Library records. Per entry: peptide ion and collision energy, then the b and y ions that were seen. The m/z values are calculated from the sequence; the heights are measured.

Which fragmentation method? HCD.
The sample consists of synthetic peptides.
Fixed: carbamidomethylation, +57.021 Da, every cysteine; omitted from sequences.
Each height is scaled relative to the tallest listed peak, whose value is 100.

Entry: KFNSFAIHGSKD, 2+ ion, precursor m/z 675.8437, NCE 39
* (262.140 28) "y2"
* (276.171 14) "b2"
* (390.214 6) "b3"
* (406.193 44) "y4"
* (473.251 6) "b8++"
* (501.761 6) "b9++"
* (543.252 100) "y5"
* (624.314 3) "b5"
* (656.336 17) "y6"
* (695.351 11) "b6"
* (727.373 17) "y7"
* (808.435 11) "b7"
* (874.442 11) "y8"
* (945.494 3) "b8"
* (961.474 11) "y9"
* (1075.517 14) "y10"
* (1089.548 3) "b10"
* (1222.585 8) "y11"

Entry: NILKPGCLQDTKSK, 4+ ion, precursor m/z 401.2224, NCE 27
* (147.113 4) "y1"
* (228.134 6) "b2"
* (232.147 26) "y4++"
* (234.145 9) "y2"
* (353.690 1) "y6++"
* (362.240 4) "y3"
* (378.525 8) "y10+++"
* (410.232 4) "y7++"
* (421.224 21) "y11+++"
* (458.919 6) "y12+++"
* (463.287 7) "y4"
* (490.247 4) "y8++"
* (518.758 6) "y9++"
* (567.285 100) "y10++"
* (578.314 12) "y5"
* (631.332 5) "y11++"
* (687.874 1) "y12++"
* (706.373 6) "y6"
* (819.457 3) "y7"
* (979.488 1) "y8"
* (1036.509 4) "y9"

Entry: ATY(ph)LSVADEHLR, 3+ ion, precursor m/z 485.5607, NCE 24
* (173.092 25) "b2"
* (175.119 8) "y1"
* (213.135 8) "y3++"
* (277.656 20) "y4++"
* (288.203 11) "y2"
* (335.169 14) "y5++"
* (370.688 33) "y6++"
* (416.122 15) "b3"
* (420.222 14) "y7++"
* (425.262 18) "y3"
* (463.738 49) "y8++"
* (520.280 38) "y9++"
* (529.206 15) "b4"
* (554.305 19) "y4"
* (616.238 17) "b5"
* (641.795 100) "y10++"
* (669.331 42) "y5"
* (692.319 36) "y11++"
* (715.306 7) "b6"
* (740.369 55) "y6"
* (839.437 10) "y7"
* (901.370 6) "b8"
* (926.469 16) "y8"
* (1039.553 5) "y9"

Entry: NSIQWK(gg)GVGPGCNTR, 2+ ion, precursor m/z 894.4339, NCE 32
* (202.082 15) "b2"
* (315.166 18) "b3"
* (443.225 12) "b4"
* (629.304 6) "b5"
* (673.325 5) "y11++"
* (704.314 24) "y6"
* (761.336 71) "y7"
* (837.412 8) "y14++"
* (860.404 15) "y8"
* (871.442 8) "b6"
* (917.426 100) "y9"
* (1159.564 39) "y10"
* (1345.643 31) "y11"
* (1473.702 16) "y12"

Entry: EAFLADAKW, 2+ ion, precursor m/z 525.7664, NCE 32
* (201.087 47) "b2"
* (205.097 20) "y1"
* (333.192 40) "y2"
* (348.155 19) "b3"
* (352.192 5) "y6++"
* (404.229 37) "y3"
* (519.256 35) "y4"
* (590.293 100) "y5"
* (703.377 40) "y6"
* (846.436 2) "b8"
* (850.446 22) "y7"

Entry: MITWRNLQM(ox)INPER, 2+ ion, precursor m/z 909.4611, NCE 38
* (175.119 100) "y1"
* (245.132 34) "b2"
* (304.162 7) "y2"
* (346.180 21) "b3"
* (401.214 42) "y3"
* (515.257 23) "y4"
* (628.341 19) "y5"
* (688.360 17) "b5"
* (802.403 9) "b6"
* (822.405 7) "b13++"
* (915.487 8) "b7"
* (1043.546 20) "b8"
* (1417.708 6) "b11"

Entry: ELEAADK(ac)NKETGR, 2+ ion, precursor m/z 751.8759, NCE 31
* (232.140 8) "y2"
* (243.134 40) "b2"
* (333.188 45) "y3"
* (372.177 30) "b3"
* (437.741 17) "y7++"
* (443.214 9) "b4"
* (462.231 24) "y4"
* (495.254 26) "y8++"
* (514.251 5) "b5"
* (530.773 30) "y9++"
* (566.291 92) "y10++"
* (590.326 19) "y5"
* (630.813 100) "y11++"
* (687.355 45) "y12++"
* (704.369 43) "y6"
* (874.474 53) "y7"
* (989.501 91) "y8"
* (1060.538 96) "y9"
* (1131.575 72) "y10"
* (1260.618 51) "y11"